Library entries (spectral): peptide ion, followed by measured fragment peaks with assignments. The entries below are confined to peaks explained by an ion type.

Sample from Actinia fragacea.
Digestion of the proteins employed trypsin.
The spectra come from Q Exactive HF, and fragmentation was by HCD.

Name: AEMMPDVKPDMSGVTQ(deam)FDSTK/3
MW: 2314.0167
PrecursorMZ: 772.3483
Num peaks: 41
102.056 7 immonium E
104.053 36 immonium M
129.103 43 y1-H2O
130.087 3 y1-NH3
147.113 7 y1
173.092 35 a2
185.092 4 int. PD-CO
201.087 100 b2
213.087 44 int. PD
228.171 15 int. VK
235.094 11 int. MM-CO
248.161 5 y2
261.091 3 int. EM
263.088 6 int. MM
304.133 4 a3
312.156 43 int. PDV
332.128 68 b3
335.193 12 y3
344.128 6 int. MPD
440.251 18 int. PDVK
443.197 6 b8-NH3(2+)
450.220 7 y4
463.169 3 b4
597.288 12 y5
707.313 7 y13(2+)
726.331 7 y6
820.894 9 y15(2+)
827.378 23 y7
917.928 4 y17-H2O(2+)
926.444 4 y8
926.934 39 y17(2+)
983.465 9 y9
992.454 6 y18(2+)
1057.973 3 y19(2+)
1058.475 5 y19(2+) isotope
1070.500 8 y10
1201.540 8 y11
1316.569 4 y12
1395.611 5 y13-H2O
1413.619 59 y13
1541.715 4 y14
P(correct): 99%

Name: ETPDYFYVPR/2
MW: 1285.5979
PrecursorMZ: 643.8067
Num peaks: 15
102.056 19 a1
120.081 100 immonium F
136.076 80 immonium Y
175.119 33 y1
203.103 17 a2
213.087 62 b2-H2O
255.146 12 y2-NH3
272.173 20 y2
371.240 12 y3
376.150 12 int. PDY
534.304 27 y4
681.373 28 y5
844.435 31 y6
959.466 24 y7
1056.515 28 y8
P(correct): 99%